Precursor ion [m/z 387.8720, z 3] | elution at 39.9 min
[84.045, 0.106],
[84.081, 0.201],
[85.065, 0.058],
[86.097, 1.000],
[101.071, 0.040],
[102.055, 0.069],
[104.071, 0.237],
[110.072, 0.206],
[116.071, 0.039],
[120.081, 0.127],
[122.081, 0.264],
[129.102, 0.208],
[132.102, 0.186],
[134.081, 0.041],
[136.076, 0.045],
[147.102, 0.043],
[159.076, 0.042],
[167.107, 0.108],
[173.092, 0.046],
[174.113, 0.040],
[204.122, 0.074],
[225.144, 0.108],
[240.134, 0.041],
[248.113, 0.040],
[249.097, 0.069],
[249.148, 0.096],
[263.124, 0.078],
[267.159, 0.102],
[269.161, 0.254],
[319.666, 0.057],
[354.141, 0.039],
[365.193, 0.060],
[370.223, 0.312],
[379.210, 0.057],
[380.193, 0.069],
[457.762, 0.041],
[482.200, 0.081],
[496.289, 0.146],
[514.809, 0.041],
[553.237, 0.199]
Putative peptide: SEHQAIVQHL
Probability: 99%
Modifications: none | Calculated mass: 1160.5938 Da | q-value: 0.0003 | Taxon: Homo sapiens | Neutral mass: 1160.594 Da
Peak labels:
[84.045, 0.106] (Imm-E-H2O),
[84.081, 0.201] (?),
[85.065, 0.058] (?),
[86.097, 1.000] (Imm-L/I),
[101.071, 0.040] (Imm-Q),
[102.055, 0.069] (Imm-E),
[104.071, 0.237] (?),
[110.072, 0.206] (Imm-H),
[116.071, 0.039] (?),
[120.081, 0.127] (?),
[122.081, 0.264] (?),
[129.102, 0.208] (?),
[132.102, 0.186] (y1),
[134.081, 0.041] (?),
[136.076, 0.045] (?),
[147.102, 0.043] (?),
[159.076, 0.042] (?),
[167.107, 0.108] (?),
[173.092, 0.046] (?),
[174.113, 0.040] (?),
[204.122, 0.074] (?),
[225.144, 0.108] (?),
[240.134, 0.041] (y4-NH3 2+),
[248.113, 0.040] (?),
[249.097, 0.069] (?),
[249.148, 0.096] (?),
[263.124, 0.078] (?),
[267.159, 0.102] (?),
[269.161, 0.254] (y2),
[319.666, 0.057] (?),
[354.141, 0.039] (b3),
[365.193, 0.060] (internal VQH),
[370.223, 0.312] (?),
[379.210, 0.057] (y3-H2O),
[380.193, 0.069] (y3-NH3),
[457.762, 0.041] (?),
[482.200, 0.081] (b4),
[496.289, 0.146] (y4),
[514.809, 0.041] (?),
[553.237, 0.199] (b5)

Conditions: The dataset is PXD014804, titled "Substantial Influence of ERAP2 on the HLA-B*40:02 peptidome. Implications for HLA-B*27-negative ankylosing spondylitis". Sample species: Homo sapiens. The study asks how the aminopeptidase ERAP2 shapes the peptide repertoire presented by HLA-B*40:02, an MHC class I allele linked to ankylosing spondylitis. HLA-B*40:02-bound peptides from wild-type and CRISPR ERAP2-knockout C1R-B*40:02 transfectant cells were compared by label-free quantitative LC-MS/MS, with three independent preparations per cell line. HLA class I peptides immunopurified from 1x10^9 cells with W6/32 antibody, eluted with 1% TFA, 5 kDa filtered; Reprosil C18-Aqua capillary column, 180 min 7-40% acetonitrile gradient, Q Exactive Plus data-dependent MS/MS. Keep in mind that nobody digested this sample with a protease before measuring it. Which fragmentation method? HCD.